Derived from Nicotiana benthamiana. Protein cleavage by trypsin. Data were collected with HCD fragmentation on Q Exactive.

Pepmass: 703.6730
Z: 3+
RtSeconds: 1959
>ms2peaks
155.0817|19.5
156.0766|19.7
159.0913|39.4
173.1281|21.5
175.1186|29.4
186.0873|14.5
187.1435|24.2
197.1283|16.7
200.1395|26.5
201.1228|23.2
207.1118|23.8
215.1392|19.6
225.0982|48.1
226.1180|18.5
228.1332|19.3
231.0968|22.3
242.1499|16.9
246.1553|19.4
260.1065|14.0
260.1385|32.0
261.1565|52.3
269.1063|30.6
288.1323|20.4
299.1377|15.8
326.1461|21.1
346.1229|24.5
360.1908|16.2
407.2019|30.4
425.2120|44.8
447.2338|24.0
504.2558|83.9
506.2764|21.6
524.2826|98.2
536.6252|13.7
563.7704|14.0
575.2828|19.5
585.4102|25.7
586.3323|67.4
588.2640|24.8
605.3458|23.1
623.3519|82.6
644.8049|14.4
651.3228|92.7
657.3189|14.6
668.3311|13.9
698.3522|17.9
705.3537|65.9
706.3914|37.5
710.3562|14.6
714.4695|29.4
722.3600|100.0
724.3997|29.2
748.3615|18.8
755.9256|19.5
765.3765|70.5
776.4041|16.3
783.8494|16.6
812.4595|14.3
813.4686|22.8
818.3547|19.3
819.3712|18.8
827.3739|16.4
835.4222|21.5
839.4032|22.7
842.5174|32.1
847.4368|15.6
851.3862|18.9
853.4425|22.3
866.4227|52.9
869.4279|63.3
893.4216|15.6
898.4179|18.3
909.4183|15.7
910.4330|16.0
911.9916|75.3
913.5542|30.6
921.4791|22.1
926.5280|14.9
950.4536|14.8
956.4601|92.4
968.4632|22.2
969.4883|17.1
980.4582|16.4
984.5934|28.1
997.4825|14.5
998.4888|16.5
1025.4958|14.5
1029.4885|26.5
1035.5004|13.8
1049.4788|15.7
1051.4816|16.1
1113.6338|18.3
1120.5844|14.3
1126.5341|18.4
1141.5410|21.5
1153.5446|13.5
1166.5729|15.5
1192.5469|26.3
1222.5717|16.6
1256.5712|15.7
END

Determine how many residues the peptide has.
The peptide has 19 residues.

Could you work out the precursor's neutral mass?
Neutral mass = 3 × (m/z − 1.00728) = 2107.997 Da.

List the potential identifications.
* SHTVVVTEDGQSFAFGWNK | 99%

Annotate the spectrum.
m/z 722.3600: y6
m/z 524.2826: b5
m/z 651.3228: y5
m/z 956.4601: y8
m/z 504.2558: y4
m/z 623.3519: b6
m/z 869.4279: y7
m/z 261.1565: y2
m/z 225.0982: b2
m/z 425.2120: b4
m/z 159.0913: imm W
m/z 706.3914: b7-H2O
m/z 407.2019: b4-H2O
m/z 724.3997: b7
m/z 346.1229: internal-TED
m/z 447.2338: y3
m/z 201.1228: internal-TV
m/z 605.3458: b6-H2O
m/z 853.4425: b8
m/z 231.0968: internal-TE
m/z 968.4632: b9
m/z 506.2764: b5-H2O
m/z 835.4222: b8-H2O
m/z 173.1281: internal-TV-CO
m/z 1141.5410: y10
m/z 326.1461: b3
m/z 1222.5717: b12-H2O
m/z 1256.5712: y11
m/z 950.4536: b9-H2O
m/z 1025.4958: b10
m/z 186.0873: internal-GQ
m/z 1153.5446: b11

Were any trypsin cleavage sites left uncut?
No site was missed.

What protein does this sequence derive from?
Protein RCC2 homolog (LOC104244930, A0A1U7YIU9, Nicotiana sylvestris), residues 117 to 135 (shared; other genes: 2).

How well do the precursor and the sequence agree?
Theoretical m/z = 703.6727, thus error = +0.4 ppm.

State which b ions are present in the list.
b2, b3, b4, b5, b6, b7, b8, b9, b10 and b11.